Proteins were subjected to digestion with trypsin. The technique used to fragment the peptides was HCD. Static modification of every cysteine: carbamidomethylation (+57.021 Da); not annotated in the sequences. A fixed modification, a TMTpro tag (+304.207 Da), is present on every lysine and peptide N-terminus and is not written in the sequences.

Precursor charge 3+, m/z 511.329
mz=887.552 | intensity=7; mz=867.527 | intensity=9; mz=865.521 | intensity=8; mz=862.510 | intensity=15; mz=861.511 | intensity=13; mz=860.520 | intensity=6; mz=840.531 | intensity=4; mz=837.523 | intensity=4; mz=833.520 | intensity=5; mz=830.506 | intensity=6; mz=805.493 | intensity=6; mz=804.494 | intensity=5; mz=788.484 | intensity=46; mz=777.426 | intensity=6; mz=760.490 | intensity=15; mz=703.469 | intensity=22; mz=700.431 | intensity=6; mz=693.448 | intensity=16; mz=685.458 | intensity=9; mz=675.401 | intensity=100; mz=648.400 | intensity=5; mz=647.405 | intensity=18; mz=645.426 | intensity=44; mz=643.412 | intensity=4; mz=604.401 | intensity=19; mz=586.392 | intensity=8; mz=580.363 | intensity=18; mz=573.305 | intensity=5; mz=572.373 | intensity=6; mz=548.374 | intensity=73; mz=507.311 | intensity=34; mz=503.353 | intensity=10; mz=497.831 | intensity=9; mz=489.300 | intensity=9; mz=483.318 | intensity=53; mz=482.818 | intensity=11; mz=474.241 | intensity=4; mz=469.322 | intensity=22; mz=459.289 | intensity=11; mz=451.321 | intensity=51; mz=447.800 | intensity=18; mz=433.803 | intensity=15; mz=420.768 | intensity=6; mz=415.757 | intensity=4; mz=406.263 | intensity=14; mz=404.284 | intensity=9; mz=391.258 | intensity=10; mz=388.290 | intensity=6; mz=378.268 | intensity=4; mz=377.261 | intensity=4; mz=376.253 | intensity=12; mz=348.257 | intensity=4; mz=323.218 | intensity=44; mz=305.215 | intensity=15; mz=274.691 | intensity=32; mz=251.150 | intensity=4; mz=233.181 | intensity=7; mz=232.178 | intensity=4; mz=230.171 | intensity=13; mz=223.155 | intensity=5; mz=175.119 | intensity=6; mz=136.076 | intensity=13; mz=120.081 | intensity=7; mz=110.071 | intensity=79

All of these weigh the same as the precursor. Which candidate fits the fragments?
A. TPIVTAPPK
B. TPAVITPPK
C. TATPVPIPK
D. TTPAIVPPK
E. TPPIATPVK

The answer is TTPAIVPPK, option D.

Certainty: 99%
Matched peaks: y1 at 451.32, y2 at 548.37, y2(2+) at 274.69, y3 at 645.43, y3(2+) at 323.22, b1 at 406.26, b2 at 507.31, b4 at 675.40, b5 at 788.48, b6 at 887.55, b2-H2O at 489.30, a1 at 378.27, a4 at 647.41, a5 at 760.49, whole tag at 305.22